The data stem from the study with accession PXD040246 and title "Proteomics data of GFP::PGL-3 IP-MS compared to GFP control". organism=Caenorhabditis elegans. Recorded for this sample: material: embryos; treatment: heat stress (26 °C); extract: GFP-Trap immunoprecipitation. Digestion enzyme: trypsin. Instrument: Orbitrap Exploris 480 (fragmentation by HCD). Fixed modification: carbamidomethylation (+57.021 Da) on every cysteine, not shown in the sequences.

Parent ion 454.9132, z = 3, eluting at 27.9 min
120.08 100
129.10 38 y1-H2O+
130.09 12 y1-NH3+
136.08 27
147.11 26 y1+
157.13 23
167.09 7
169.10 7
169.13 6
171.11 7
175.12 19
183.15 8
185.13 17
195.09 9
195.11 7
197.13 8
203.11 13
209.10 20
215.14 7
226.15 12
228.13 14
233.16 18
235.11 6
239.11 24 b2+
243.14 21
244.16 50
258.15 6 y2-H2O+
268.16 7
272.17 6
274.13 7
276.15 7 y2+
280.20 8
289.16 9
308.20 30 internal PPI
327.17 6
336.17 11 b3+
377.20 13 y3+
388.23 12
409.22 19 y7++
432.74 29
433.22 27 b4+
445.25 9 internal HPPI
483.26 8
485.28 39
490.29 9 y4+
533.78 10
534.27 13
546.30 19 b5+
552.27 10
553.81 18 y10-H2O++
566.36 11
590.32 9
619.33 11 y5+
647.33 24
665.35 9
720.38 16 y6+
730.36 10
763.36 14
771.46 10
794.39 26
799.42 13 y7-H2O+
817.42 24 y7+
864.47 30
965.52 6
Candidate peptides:
#1 THPPIPTEITEK, probability 0.99
Molecular formula: C61H99N15O20
Calculated monoisotopic mass: 1361.7191 Da
Intensity explained: 32%
Bond coverage: 10 of 11
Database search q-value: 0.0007
Organism: Caenorhabditis elegans
Precursor neutral mass: 1361.718 Da
Order not fixed by the main ion series: T1-H2